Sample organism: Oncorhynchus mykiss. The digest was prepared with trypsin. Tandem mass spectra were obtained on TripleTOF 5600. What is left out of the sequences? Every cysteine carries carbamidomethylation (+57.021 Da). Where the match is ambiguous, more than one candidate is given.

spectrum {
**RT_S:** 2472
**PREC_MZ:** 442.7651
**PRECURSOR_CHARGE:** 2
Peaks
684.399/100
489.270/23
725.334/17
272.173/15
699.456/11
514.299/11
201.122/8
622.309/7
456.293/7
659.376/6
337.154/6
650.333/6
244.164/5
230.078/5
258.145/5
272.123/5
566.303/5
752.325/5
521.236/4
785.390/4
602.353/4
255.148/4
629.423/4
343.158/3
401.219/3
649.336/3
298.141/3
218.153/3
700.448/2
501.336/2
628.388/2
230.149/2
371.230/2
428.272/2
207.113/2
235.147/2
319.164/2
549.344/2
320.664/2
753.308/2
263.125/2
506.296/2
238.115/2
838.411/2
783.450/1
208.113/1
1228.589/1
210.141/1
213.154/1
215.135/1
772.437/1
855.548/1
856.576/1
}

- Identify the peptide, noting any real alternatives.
  - TVGLLEPR - high

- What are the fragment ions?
  201.122: b2+; 230.149: a3+; 255.148: y2-NH3+; 258.145: b3+; 272.173: y2+; 371.230: b4+; 401.219: y3+; 514.299: y4+; 684.399: y6+

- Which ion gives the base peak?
  m/z 684.399 is y6+: the last 6 residues (GLLEPR), charge 1+.